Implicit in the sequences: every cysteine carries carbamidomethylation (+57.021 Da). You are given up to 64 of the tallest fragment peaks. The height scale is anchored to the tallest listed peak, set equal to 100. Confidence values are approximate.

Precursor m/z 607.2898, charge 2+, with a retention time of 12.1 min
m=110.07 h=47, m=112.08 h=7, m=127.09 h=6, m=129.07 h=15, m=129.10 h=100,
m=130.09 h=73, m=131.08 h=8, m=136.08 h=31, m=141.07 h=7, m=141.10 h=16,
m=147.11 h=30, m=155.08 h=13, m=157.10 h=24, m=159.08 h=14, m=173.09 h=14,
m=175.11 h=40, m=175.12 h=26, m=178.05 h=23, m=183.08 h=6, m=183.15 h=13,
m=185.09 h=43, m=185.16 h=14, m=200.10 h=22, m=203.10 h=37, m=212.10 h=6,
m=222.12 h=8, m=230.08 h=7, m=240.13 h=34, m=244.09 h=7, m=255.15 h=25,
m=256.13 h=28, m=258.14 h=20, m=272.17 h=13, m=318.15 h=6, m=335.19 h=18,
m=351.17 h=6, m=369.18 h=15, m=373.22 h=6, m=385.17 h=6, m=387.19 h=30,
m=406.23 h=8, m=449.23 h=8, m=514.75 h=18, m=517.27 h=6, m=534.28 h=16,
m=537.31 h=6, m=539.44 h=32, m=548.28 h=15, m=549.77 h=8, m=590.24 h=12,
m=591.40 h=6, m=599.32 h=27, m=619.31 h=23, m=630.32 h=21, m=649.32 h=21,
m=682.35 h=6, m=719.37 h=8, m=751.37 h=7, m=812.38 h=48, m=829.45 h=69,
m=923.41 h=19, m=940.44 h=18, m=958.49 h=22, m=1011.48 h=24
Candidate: TTAQYDQASTK (prob. 99%)
Modifications: none; Cleavages seen: 8 of 10; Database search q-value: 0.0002; Source protein: Centromere protein F (CENPF, P49454); Protein positions: 346-356; Taxon: Homo sapiens; Neutral mass: 1212.565 Da
Assignments: y1 (147.11), y3 (335.19), y4 (406.23), y5 (534.28), y6 (649.32), y7 (812.38), y8 (940.44), y9 (1011.48), b2 (203.10), y1-H2O (129.10), y1-NH3 (130.09), y5-NH3 (517.27), y8-NH3 (923.41), b2-H2O (185.09), b3-H2O (256.13), b4-NH3 (385.17), a2 (175.11), immonium Y (136.08)

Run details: The sample is from Homo sapiens. Experimental condition: strain: HEK293T; material: cells; genotype: Flag empty vector; treatment: pull-down control (Flag empty vector); extract: anti-Flag immunoprecipitate. The protein sample was treated with trypsin for digestion. Fragmentation was carried out by HCD, with Q Exactive as the instrument.